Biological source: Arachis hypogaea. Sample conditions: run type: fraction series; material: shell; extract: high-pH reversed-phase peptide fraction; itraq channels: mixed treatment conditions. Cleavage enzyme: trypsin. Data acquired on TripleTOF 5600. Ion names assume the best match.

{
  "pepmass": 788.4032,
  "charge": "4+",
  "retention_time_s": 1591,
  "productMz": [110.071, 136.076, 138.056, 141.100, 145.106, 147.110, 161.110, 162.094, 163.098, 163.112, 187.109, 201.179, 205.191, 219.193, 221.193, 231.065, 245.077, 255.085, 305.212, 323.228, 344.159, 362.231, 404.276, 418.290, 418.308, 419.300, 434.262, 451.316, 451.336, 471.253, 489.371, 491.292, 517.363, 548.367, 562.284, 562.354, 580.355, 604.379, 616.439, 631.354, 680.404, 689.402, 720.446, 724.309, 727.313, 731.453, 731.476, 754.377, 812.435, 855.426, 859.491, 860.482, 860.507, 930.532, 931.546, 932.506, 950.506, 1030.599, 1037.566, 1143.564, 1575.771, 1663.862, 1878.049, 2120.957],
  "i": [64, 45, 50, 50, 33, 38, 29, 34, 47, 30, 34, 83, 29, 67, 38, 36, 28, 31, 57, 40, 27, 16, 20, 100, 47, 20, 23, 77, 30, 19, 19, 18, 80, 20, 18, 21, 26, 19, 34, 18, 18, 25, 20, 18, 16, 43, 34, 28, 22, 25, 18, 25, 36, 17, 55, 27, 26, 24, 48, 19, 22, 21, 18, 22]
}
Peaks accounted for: 451.316 y(1) | 580.355 y(2) | 812.435 y(4) | 1037.566 y(6) | 2120.957 y(16) | 418.290 b(1) | 517.363 b(2) | 616.439 b(3) | 731.453 b(4) | 860.507 b(5) | 931.546 b(6) | 1030.599 b(7) | 562.354 y(2)-18 | 489.371 a(2) | 110.071 imm. H | 305.212 tag ion
Top hit: (+304.21)-LVVDEAVDDDNSVVAMHPQTMEK(+304.21)
Match confidence: 98%
Could also be: none found
Molecular formula: C120[13C]14H220N34[15N]2O46S2 | Intensity explained: 34% | Bond coverage: 11 of 22 | From protein: dolichol kinase (Ahy_B03g066409, A0A445A3Z4)